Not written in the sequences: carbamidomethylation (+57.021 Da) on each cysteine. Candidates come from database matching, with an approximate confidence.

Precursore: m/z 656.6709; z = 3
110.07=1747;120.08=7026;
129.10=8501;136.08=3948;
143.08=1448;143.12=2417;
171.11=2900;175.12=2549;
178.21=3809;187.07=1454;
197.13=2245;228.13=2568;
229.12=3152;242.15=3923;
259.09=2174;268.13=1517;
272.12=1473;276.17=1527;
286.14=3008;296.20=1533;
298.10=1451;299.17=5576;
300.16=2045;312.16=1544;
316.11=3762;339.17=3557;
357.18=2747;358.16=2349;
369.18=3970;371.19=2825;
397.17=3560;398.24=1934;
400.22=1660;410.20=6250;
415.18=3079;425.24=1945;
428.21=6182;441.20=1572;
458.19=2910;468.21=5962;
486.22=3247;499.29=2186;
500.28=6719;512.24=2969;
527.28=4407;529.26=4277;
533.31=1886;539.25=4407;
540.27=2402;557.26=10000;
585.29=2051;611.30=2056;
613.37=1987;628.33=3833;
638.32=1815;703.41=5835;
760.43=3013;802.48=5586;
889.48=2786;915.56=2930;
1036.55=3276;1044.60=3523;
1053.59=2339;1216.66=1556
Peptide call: no reliable match
Observed mass: 1966.991 Da

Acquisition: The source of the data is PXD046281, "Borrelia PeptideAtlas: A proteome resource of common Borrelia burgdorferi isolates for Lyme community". The sample was obtained from Borreliella burgdorferi. The sample: run type: fraction series; strain: B31-5A4; extract: total proteome, high pH reversed-phase fractionation; fraction: fraction 7.